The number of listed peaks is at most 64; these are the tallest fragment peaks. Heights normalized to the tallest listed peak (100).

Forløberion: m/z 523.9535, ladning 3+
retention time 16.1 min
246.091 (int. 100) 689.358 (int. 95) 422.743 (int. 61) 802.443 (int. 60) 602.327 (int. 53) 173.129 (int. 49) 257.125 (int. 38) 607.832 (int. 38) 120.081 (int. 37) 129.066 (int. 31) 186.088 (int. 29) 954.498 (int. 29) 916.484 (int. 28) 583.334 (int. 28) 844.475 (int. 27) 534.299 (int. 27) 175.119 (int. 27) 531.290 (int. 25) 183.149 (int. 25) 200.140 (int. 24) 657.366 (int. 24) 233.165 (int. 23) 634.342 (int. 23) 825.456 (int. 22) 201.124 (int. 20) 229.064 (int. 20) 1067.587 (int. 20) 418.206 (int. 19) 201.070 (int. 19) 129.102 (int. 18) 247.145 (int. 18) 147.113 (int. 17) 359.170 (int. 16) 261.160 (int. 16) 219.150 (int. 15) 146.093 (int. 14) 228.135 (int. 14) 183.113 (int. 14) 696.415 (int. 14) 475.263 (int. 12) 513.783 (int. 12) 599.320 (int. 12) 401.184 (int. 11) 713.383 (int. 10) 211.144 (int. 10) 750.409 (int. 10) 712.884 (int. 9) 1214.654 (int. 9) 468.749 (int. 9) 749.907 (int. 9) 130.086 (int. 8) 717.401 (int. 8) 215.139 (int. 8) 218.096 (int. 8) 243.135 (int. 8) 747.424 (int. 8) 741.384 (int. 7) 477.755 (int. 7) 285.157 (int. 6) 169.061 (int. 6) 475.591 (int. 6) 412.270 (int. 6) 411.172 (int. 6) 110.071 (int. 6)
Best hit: no peptide assigned
Measured neutral mass: 1568.839 Da

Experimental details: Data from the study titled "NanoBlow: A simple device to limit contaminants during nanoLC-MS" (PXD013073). The material is from Mus musculus. Recorded for this sample: material: brain tryptic digest; dose: 500 ng peptide injected. Digest: trypsin. Fragment spectra were generated by HCD and measured on Q Exactive.